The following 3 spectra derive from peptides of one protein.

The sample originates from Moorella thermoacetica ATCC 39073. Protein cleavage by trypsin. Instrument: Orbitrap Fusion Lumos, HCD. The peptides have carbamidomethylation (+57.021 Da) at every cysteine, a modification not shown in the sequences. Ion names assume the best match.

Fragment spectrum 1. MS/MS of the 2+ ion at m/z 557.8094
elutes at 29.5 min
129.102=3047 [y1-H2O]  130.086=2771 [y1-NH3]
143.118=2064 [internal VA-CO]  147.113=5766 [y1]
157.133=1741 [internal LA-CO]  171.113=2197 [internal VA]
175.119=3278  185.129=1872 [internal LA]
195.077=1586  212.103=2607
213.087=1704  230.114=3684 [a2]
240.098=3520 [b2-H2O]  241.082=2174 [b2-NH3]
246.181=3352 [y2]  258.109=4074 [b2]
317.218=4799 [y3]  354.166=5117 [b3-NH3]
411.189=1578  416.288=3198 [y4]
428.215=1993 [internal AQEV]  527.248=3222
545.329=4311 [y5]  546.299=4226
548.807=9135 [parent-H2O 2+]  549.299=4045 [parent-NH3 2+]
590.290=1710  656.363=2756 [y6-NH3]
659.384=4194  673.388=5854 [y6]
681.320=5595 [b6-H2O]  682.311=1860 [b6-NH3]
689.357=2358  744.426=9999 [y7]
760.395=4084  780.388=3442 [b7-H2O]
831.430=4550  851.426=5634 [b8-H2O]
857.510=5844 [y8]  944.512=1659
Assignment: QELAQEVAVK
Probability correct: 99%

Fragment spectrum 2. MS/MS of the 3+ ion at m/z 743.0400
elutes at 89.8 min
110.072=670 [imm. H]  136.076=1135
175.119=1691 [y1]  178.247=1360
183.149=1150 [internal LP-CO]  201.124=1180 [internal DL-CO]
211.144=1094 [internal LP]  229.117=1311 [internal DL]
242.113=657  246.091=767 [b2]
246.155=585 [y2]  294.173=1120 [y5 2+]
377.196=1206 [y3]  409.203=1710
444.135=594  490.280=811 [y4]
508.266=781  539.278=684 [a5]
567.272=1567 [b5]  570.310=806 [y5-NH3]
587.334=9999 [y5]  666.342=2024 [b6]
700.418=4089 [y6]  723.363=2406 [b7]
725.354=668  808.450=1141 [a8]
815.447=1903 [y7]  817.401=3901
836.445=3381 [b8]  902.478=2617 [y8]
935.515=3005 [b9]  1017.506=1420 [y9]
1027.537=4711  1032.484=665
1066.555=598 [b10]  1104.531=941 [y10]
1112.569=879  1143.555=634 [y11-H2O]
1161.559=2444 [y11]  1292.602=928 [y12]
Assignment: MNLAHVGIVMGSDSDLPIMAR
Probability correct: 99%

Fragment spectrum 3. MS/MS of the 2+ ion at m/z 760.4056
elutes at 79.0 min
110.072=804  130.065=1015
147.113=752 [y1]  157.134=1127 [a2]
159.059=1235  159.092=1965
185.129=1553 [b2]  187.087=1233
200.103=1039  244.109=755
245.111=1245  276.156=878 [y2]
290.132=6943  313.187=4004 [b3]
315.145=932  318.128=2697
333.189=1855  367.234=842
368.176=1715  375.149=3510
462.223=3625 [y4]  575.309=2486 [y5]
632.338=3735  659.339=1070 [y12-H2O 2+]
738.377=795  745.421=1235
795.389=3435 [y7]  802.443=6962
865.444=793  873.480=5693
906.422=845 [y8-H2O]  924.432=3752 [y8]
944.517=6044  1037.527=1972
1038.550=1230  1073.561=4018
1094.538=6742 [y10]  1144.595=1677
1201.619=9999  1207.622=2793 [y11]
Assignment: LAQLGIEGYLGEEK
Probability correct: 99%

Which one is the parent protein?
N5-carboxyaminoimidazole ribonucleotide mutase (purE, Q2RGU0).

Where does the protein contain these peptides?
MNLAHVGIVMGSDSDLPIMAR (1-21), QELAQEVAVK (147-156), LAQLGIEGYLGEEK (160-173).

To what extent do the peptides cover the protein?
Together they cover 45 out of 174 residues (26%).